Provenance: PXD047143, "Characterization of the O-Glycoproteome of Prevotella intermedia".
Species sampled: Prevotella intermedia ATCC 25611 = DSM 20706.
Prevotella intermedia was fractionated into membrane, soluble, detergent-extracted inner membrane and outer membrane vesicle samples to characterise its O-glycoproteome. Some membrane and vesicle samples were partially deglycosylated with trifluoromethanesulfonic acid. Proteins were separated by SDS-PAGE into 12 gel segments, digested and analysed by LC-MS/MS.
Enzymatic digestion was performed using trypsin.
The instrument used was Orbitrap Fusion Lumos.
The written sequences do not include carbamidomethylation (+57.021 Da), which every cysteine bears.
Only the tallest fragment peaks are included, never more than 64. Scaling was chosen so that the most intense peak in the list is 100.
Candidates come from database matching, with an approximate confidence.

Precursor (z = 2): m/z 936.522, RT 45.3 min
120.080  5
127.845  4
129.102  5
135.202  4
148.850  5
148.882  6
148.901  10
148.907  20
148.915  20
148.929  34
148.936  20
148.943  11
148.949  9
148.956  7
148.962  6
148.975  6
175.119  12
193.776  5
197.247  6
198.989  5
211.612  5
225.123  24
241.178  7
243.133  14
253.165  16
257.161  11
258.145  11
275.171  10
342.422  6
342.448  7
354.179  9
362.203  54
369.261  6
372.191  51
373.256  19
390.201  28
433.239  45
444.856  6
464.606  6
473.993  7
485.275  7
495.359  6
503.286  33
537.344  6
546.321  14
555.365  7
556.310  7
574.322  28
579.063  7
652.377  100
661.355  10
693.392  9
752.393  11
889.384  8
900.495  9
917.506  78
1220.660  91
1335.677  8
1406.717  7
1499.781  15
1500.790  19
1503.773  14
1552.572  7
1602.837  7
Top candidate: IRVPAN[Deamidated]GIYNLTADVVR
Conf.: 0.90
Molecular formula: C83H138N24O25
Explained peaks: y1 (175.119), b2-NH3 (253.165), y2-NH3 (257.161), b3 (369.261), y3 (373.256), b5 (537.344), b6 (652.377), y14²⁺ (752.393), y11 (1220.660), y12 (1335.677), y13 (1406.717), b14 (1499.781), b14 13C (1500.790), y14 (1503.773), y15 (1602.837)